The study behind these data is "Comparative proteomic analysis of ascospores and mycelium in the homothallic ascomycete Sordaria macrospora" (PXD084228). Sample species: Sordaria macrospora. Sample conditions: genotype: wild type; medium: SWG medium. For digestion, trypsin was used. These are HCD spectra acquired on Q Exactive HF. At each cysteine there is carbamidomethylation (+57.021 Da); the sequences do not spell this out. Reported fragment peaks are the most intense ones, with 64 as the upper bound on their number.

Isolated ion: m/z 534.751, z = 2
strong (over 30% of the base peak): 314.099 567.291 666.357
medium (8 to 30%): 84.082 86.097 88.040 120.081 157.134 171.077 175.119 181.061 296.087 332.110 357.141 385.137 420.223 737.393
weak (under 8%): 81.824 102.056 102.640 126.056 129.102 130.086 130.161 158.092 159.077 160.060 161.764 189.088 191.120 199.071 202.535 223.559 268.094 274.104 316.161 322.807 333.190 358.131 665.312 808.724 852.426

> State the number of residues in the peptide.
It contains 10 residues.

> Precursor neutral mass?
The expression (m/z − 1.00728) × 2 evaluates to 1067.487 Da.

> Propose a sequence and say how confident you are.
1. ESDAVFSSAR, 99%

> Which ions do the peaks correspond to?
88.04: imm(D) | 102.06: a1 | 120.08: imm(F) | 158.09: y1-NH3 | 159.08: SA internal | 175.12: y1 | 189.09: a2 | 199.07: b2-H2O | 274.10: SDA internal | 314.10: b3-H2O | 316.16: y3-NH3 | 332.11: b3 | 333.19: y3 | 385.14: b4-H2O | 420.22: y4 | 567.29: y5 | 666.36: y6 | 737.39: y7 | 852.43: y8

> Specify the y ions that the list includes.
y1, y3, y4, y5, y6, y7 and y8.

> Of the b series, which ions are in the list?
b3.

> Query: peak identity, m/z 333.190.
Ion y3 is the peak at m/z 333.190: the last 3 residues (SAR), charge 1+.

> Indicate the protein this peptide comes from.
methylcrotonoyl-CoA carboxylase (SMACR_05026, A0A8S9A7U3), residues 562 to 571.